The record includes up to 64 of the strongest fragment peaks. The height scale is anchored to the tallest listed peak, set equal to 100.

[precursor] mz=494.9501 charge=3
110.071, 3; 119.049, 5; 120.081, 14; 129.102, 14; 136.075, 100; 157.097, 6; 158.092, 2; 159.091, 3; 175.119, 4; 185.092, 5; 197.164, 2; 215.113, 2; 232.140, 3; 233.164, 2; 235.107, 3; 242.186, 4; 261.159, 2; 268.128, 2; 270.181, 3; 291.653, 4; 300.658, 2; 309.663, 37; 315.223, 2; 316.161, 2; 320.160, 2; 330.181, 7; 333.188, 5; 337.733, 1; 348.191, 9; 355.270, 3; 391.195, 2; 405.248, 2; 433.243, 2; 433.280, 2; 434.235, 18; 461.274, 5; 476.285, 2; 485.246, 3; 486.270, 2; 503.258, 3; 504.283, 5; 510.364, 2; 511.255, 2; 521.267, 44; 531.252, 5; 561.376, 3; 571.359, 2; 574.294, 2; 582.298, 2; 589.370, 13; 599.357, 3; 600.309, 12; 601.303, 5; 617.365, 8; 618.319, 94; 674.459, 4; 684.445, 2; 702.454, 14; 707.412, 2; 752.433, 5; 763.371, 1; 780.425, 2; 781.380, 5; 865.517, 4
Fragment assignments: immonium F 120.081, immonium Y 136.075, int PS-CO 157.097, y1-NH3 158.092, y1 175.119, int PS 185.092, y2-NH3 215.113, y2 232.140, int FL-CO 233.164, int SF 235.107, b2 242.186, int FL 261.159, y6-H2O²⁺ 300.658, y6²⁺ 309.663, y3-NH3 316.161, int LSF-H2O 330.181, y3 333.188, int LSF 348.191, b3 355.270, y7²⁺ 391.195, y4 434.235, int LSFL 461.274, int KLSF 476.285, y5-H2O 503.258, int SFLY 511.255, y5 521.267, a5 561.376, b5-H2O 571.359, b5 589.370, y6-H2O 600.309, y6 618.319, a6 674.459, b6-H2O 684.445, b6 702.454, y7-H2O 763.371, y7 781.380, b7 865.517
Candidate: IKLSFLYPSTTGR
Match probability: 0.98
Other contenders: n/a
Modified residues: none
Elemental formula: C69H111N17O19
Calculated mass: 1481.8242 Da
Precursor error: +2.9 ppm
Explained intensity: 83%
Precursor neutral mass: 1481.828 Da
Residues the ladder does not order: I1-K2, S4-F5

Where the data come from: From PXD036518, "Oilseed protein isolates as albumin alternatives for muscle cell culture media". Sample conditions: organism: Brassica napus; material: rapeseed protein isolate; extract: alkaline extraction, acid precipitation, soluble at pH 7.2, ultrafiltration 3 kDa. enzyme=trypsin. MS instrument: Orbitrap Exploris 480 | fragmentation: HCD.